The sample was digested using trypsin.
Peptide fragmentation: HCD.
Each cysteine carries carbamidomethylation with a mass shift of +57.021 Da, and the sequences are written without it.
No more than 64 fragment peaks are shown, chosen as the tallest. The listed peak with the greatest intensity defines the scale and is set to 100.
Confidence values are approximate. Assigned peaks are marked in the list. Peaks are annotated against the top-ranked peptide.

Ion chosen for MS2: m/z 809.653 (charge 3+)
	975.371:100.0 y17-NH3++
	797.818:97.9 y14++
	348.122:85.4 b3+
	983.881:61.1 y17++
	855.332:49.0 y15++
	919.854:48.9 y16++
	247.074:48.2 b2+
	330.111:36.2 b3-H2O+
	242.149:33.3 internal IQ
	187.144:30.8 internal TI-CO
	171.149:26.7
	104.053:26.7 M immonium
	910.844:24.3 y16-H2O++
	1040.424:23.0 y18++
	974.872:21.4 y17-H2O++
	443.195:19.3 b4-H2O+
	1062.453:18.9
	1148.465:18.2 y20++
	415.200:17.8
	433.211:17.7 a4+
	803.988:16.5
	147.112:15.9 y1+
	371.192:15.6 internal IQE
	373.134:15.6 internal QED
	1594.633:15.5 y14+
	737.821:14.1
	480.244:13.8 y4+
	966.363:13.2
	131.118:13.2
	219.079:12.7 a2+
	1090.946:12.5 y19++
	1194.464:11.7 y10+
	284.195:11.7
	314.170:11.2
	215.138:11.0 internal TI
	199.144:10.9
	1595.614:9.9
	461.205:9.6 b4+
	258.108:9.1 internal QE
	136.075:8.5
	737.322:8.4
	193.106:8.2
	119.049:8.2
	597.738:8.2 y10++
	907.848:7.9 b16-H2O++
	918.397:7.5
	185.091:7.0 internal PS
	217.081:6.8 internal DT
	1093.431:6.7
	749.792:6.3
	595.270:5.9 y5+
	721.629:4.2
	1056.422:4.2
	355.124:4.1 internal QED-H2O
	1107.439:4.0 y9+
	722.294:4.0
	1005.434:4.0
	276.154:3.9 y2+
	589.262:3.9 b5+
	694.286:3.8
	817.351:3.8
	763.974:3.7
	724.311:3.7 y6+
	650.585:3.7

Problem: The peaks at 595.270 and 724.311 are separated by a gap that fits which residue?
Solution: Delta = 129.041; match: glutamate (E) (residue mass 129.043).

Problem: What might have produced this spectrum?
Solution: MDTIQEDPSTDSHMDEDGFEK (confident, 99%)

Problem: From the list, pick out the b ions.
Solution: b2, b3, b4 and b5.

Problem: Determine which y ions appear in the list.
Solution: y1, y2, y4, y5, y6, y9, y10, y14, y15, y16, y17, y18, y19 and y20.

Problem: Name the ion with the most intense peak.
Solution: m/z 975.371 is due to y17-NH3++, that is, the last 17 residues (QEDPSTDSHMDEDGFEK), charge 2+ after loss of ammonia.

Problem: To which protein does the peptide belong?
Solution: Disintegrin and metalloproteinase domain-containing protein 17 (ADAM17, P78536), residues 759 to 779.